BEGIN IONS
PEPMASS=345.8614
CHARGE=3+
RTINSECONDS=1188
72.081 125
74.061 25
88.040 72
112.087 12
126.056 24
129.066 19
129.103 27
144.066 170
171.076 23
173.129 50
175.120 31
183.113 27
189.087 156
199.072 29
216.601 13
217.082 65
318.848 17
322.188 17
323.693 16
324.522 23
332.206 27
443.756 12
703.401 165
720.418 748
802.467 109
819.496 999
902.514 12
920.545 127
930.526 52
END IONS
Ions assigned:
  175.120 y(1)
  322.188 y(2)
  332.206 y(5)^2+
  819.496 y(7)
  920.545 y(8)
  217.082 b(2)
  323.693 y(5)-17^2+
  703.401 y(6)-17
  802.467 y(7)-17
  199.072 b(2)-18
  88.040 a(1)
  189.087 a(2)
  72.081 immonium V
  74.061 immonium T
  112.087 immonium R-17
Best hit: DTVGGKRFR (99%)
Calculated mass: 1034.5621 Da | Intensity explained: 62% | Bond coverage: 5 of 8 | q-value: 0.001 | Source protein: LON peptidase N-terminal domain and RING finger protein 1 (LONRF1, Q17RB8) | Residues: 640-648

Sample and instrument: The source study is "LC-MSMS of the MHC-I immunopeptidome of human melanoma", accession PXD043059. The sample comes from Homo sapiens. The peptides under study were measured in the absence of a protease digestion step. For these measurements the instrument was orbitrap.